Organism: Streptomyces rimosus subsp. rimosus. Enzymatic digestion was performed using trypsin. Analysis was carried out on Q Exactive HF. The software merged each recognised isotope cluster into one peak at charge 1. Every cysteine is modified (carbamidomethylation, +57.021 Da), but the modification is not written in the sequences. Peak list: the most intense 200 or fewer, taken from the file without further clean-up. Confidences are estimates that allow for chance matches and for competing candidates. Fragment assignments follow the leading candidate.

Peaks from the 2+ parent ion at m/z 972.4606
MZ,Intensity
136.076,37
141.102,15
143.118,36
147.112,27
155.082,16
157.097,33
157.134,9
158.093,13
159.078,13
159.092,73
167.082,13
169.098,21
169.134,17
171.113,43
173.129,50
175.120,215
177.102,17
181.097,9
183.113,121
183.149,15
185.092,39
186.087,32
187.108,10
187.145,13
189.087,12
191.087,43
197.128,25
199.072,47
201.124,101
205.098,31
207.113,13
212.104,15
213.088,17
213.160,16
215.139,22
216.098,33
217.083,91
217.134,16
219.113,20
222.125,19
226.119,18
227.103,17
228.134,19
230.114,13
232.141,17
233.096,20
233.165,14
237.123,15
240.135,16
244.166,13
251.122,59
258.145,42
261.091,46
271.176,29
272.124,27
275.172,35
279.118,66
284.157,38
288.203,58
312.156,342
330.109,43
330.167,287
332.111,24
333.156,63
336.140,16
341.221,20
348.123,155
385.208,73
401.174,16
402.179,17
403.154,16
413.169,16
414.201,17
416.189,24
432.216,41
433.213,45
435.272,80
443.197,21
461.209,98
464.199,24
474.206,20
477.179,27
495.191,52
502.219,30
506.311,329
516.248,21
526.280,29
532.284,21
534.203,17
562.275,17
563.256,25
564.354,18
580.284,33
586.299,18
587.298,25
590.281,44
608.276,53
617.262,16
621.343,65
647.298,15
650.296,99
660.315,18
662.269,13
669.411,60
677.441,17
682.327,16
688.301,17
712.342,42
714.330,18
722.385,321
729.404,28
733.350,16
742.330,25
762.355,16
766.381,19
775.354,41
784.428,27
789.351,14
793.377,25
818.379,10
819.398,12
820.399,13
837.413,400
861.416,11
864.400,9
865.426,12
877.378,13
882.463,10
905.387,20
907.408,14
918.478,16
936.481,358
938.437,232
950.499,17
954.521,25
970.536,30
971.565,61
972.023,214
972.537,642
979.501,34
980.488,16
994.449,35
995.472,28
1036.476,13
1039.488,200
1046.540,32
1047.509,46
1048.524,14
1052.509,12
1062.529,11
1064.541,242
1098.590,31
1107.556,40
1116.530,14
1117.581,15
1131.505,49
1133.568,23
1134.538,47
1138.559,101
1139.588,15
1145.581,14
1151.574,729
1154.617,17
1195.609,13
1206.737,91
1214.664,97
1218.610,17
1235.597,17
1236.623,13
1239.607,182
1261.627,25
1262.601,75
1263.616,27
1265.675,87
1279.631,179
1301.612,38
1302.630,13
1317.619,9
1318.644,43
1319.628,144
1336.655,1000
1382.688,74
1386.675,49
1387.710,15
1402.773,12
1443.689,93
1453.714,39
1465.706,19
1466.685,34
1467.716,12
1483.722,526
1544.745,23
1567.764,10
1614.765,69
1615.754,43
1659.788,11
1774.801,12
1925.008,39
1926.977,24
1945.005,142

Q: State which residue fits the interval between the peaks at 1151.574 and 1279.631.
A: The residue mass of glutamine (Q) is 128.059, which matches the gap of 128.057.

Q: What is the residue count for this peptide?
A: The peptide has 17 residues.

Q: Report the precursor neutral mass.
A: 1942.907 Da, from (m/z − 1.00728) × 2.

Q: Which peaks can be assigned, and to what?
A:
175.12: y1+ +R
288.20: y2+ +L
435.27: y3+ +F
506.31: y4+ +A
621.34: y5+ +D
722.39: y6+ +T
837.41: y7+ +D
936.48: y8+ +V
1064.54: y9+ +Q
1151.57: y10+ +S
1279.63: y11+ +Q
1336.66: y12+ +G
1483.72: y13+ +F
1614.77: y14+ +M
201.12: b2+ +LS
330.17: b3+ +E
461.21: b4+ +M
608.28: b5+ +F
158.09: y1-NH3+
271.18: y2-NH3+
819.40: y7-H2O+
918.48: y8-H2O+
1047.51: y9-NH3+
1133.57: y10-H2O+
1134.54: y10-NH3+
1261.63: y11-H2O+
1262.60: y11-NH3+
1318.64: y12-H2O+
1319.63: y12-NH3+
660.32: y12-NH3++
1465.71: y13-H2O+
1466.69: y13-NH3+
907.41: y16-NH3++
183.11: b2-H2O+
312.16: b3-H2O+
443.20: b4-H2O+
775.35: b7-H2O+
173.13: a2+
433.21: a4+
580.28: a5+
177.10: internal FG-CO
186.09: internal GQ
189.09: internal SE-CO
199.07: internal SE-H2O
205.10: internal FG
216.10: internal QS
217.08: internal SE
219.11: internal AF
228.13: internal QV
233.10: internal EM-CO
251.12: internal MF-CO
261.09: internal EM
279.12: internal MF
332.11: internal DTD
333.16: internal FGQ
336.14: internal MFG
348.12: internal SEM
464.20: internal MFGQ
495.19: internal SEMF

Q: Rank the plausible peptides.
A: LSEMFGQSQVDTDAFLR, very strong, 99%

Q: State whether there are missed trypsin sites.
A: No site was missed.